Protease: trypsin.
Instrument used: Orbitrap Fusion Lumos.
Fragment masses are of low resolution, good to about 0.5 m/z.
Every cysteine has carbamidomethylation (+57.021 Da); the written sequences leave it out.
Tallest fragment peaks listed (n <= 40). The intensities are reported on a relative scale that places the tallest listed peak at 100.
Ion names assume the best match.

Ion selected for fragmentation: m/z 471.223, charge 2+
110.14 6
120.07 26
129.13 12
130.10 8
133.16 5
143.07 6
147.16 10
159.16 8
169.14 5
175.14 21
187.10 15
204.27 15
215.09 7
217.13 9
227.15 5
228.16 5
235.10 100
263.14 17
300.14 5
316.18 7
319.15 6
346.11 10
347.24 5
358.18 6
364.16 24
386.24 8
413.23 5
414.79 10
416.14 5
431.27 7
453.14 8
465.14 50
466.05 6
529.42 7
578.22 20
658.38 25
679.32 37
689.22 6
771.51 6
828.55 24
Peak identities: 120.07 -> imm F, 129.13 -> y1-H2O+, 147.16 -> y1+, 187.10 -> y2-NH3+, 204.27 -> y2+, 235.10 -> a2+, 263.14 -> b2+, 346.11 -> b3-H2O+ or y3-H2O+, 364.16 -> b3+ or y3+, 465.14 -> y4+, 466.05 -> y4+ M+1, 578.22 -> y5+ or b5+, 679.32 -> y6+
ID: DFTITCGK
Certainty: confident, 99%
Competing matches: none
Modifications: only the fixed ones
Molecular formula: C40H64N10O14S
Explained intensity: 60%
Observed mass: 940.431 Da